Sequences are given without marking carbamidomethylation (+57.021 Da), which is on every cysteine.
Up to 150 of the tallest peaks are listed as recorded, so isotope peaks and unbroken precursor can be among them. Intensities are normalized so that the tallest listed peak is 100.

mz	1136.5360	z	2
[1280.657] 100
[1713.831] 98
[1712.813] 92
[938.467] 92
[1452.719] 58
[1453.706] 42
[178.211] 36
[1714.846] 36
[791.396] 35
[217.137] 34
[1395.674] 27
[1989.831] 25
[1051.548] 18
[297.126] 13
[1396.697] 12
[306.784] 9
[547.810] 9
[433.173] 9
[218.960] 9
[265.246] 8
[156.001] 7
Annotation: a2 = 217.137 | PYGN[Deamidated] internal = 433.173 | y8 = 791.396 | y9 = 938.467 | y10 = 1051.548 | y13 = 1280.657 | y14 = 1395.674 | y15 = 1452.719 | y17 = 1712.813
Match: MINSNPYGN[Deamidated]GTAIFTTNGATAR
Reliability: 90%
Theoretical neutral mass: 2271.0590 Da
Mass error: -0.7 ppm
Explained intensity: 61%
Bonds covered: 7 of 21
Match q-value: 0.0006
Residues whose order the peaks leave open: M1-N5, P6-Y7, G10-A12, T15-R22

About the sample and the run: Species listed for the study: Spodoptera frugiperda and Trichoplusia ni. Conditions of this sample: strain: High Five; material: cells; extract: tryptic peptides, high pH reversed-phase prefractionated; method: MaxQuant Andromeda peak list, HCD FTMS. Proteins were proteolysed with trypsin. The software merged each recognised isotope cluster into one peak at charge 1.